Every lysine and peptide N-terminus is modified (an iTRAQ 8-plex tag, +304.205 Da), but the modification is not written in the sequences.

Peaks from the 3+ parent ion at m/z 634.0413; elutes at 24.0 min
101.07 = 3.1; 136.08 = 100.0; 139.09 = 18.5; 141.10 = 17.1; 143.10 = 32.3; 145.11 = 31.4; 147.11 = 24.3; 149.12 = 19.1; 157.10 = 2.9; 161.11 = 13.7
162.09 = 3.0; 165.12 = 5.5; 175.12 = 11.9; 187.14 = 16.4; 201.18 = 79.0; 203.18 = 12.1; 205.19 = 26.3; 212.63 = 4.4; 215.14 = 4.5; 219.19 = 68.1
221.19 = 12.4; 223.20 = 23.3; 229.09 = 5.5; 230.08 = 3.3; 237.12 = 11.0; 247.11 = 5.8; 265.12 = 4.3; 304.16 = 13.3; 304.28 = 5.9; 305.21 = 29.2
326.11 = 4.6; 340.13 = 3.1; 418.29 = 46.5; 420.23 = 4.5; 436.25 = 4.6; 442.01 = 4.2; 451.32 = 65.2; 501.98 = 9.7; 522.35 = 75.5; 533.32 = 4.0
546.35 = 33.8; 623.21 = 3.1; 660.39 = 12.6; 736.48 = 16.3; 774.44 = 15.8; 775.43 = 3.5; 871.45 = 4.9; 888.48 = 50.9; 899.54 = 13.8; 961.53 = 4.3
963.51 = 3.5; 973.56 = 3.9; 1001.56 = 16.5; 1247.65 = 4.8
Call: LQNNNIYTIAK (99%)
Modified residues: only the fixed ones | Elemental formula: C71[13C]14H142N22[15N]2O24 | Calculated monoisotopic mass: 1899.1039 Da | Error: -1.0 ppm | Cleavages seen: 9 of 10 | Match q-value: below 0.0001 | Observed mass: 1899.102 Da
Marked peaks: immonium Q 101.07, immonium Y 136.08, internal TI-CO 187.14, internal TI 215.14, internal NN 229.09, internal YT-CO 237.12, internal YT-H2O 247.11, internal YT 265.12, tag ion 305.21, b1 418.29, y1 451.32, y2 522.35, b2 546.35, b3 660.39, y4 736.48, b4 774.44, b5-NH3 871.45, b5 888.48, y5 899.54, a6 973.56, b6 1001.56, b8-H2O 1247.65

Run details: Species: Acanthochromis polyacanthus. Conditions of this sample: material: whole brain; time: juvenile, 5 weeks old; extract: protein, tryptic peptides, SCX fractionated; mixed channels: control and elevated CO2 (short-term, long-term, inter-generational) for sensitive and tolerant parental phenotypes. Proteolysis was carried out with trypsin. Data were collected on Q Exactive HF.